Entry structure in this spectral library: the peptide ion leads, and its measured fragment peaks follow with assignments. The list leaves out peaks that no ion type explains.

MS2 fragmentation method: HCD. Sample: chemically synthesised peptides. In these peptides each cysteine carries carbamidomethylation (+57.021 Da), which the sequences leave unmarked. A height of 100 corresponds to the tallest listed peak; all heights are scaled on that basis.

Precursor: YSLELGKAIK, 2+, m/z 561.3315
- 129.102  20 [y1-18]
- 130.086  10 [y1-17]
- 136.076  100 [imm(Y)]
- 147.113  16 [y1]
- 173.128  18 [int(SL-28)]
- 186.124  14 [int(GK)]
- 201.123  10 [int(SL)]
- 215.139  11 [int(LE-28)]
- 223.107  41 [a2]
- 233.092  12 [b2-18]
- 243.134  15 [int(LE)]
- 251.102  26 [b2]
- 257.160  2 [int(GKA)]
- 260.197  7 [y2]
- 299.208  9 [int(LGK)]
- 312.157  2 [int(SLE-18)]
- 313.223  2 [y3-18]
- 330.166  12 [int(SLE)]
- 331.233  12 [y3]
- 346.176  14 [b3-18]
- 356.217  3 [int(LEL)]
- 364.187  2 [b3]
- 370.245  18 [int(LGKA)]
- 370.736  4 [y7-18^2]
- 428.251  3 [int(ELGK)]
- 436.284  7 [y8^2]
- 443.250  3 [int(SLEL)]
- 459.326  5 [y4]
- 465.234  2 [a4]
- 479.797  5 [y9^2]
- 493.230  5 [b4]
- 516.350  26 [y5]
- 629.434  38 [y6]
- 740.463  10 [y7-18]
- 758.477  33 [y7]
- 844.457  2 [b8-18]
- 862.466  5 [b8]
- 871.560  24 [y8]
- 958.592  21 [y9]
Estimated probability: 99%

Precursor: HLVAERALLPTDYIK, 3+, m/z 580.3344
- 110.072  84 [imm(H)]
- 129.102  100 [y1-18]
- 130.086  50 [y1-17]
- 136.076  86 [imm(Y)]
- 147.113  80 [y1]
- 199.107  10 [int(PT)]
- 223.156  68 [a2]
- 251.150  79 [b2]
- 260.197  24 [y2]
- 296.124  8 [int(PTD-18)]
- 312.192  11 [int(LPT)]
- 314.135  26 [int(PTD)]
- 332.208  13 [b3-18]
- 350.220  11 [b3]
- 423.262  15 [y3]
- 477.197  8 [int(PTDY)]
- 502.309  29 [b9^2]
- 574.328  8 [prec-18^3]
- 658.870  75 [b12^2]
- 736.392  16 [y6]
- 740.398  13 [b13^2]
- 744.924  49 [y13^2]
- 801.470  32 [y14^2]
- 1003.604  19 [b9]
- 1316.732  11 [b12]
Estimated probability: 99%

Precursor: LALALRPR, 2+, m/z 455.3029
- 112.087  10 [imm(R-17)]
- 157.134  40 [a2]
- 175.119  31 [y1]
- 185.129  77 [b2]
- 255.146  7 [y2-17]
- 256.166  5 [int(ALA)]
- 271.182  6 [y4^2]
- 272.172  56 [y2]
- 298.212  34 [b3]
- 306.701  12 [y5^2]
- 341.256  4 [a4]
- 354.729  22 [y6-17^2]
- 363.243  100 [y6^2]
- 369.249  19 [b4]
- 398.761  71 [y7^2]
- 411.246  15 [y3-17]
- 428.272  18 [y3]
- 446.299  21 [prec-18^2]
- 446.792  26 [prec-17^2]
- 482.334  6 [b5]
- 524.330  31 [y4-17]
- 541.358  30 [y4]
- 595.366  41 [y5-17]
- 612.393  46 [y5]
- 638.436  31 [b6]
- 708.450  40 [y6-17]
- 725.477  37 [y6]
- 735.482  11 [b7]
- 779.488  20 [y7-17]
- 796.514  10 [y7]
Estimated probability: 99%